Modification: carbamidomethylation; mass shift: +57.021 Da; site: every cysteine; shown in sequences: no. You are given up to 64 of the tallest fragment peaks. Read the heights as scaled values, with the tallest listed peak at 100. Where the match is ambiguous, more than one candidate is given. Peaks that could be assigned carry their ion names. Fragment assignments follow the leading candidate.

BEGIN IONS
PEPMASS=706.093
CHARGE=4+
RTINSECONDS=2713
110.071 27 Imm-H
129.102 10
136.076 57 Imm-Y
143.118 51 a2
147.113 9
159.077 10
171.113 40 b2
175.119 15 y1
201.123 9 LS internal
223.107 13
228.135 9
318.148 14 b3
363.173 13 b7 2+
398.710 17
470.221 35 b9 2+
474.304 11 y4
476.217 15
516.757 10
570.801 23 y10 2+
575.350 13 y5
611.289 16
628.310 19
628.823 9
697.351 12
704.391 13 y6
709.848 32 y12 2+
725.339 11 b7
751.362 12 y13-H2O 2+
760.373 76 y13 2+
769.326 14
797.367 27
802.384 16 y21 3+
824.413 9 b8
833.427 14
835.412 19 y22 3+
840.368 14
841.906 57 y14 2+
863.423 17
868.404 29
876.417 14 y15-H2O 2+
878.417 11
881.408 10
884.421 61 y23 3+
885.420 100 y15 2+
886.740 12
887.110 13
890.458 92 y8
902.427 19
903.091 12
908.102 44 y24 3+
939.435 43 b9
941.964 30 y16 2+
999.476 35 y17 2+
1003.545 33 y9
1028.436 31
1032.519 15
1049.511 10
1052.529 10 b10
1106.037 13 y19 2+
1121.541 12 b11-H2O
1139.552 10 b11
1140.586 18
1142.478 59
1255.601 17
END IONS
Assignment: VAM[Oxidation]VGHNVDLSYTYDHLGEETSVLR (prob. 0.99)
Mods: oxidation on M3
Theoretical neutral mass: 2820.3389 Da
Cleavages seen: 19 of 24
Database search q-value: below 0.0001
Precursor neutral mass: 2820.343 Da
Order taken from the database: G5-H6, Y14-D15, G18-E19, S22-L24

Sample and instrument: Species of origin: Scophthalmus maximus. Sample details: material: liver lipid droplets; time: 48 hours post-injection; treatment: PBS injection (control). Digestion: trypsin. Mass spectrometer: Q Exactive HF. Fragmentation method: HCD.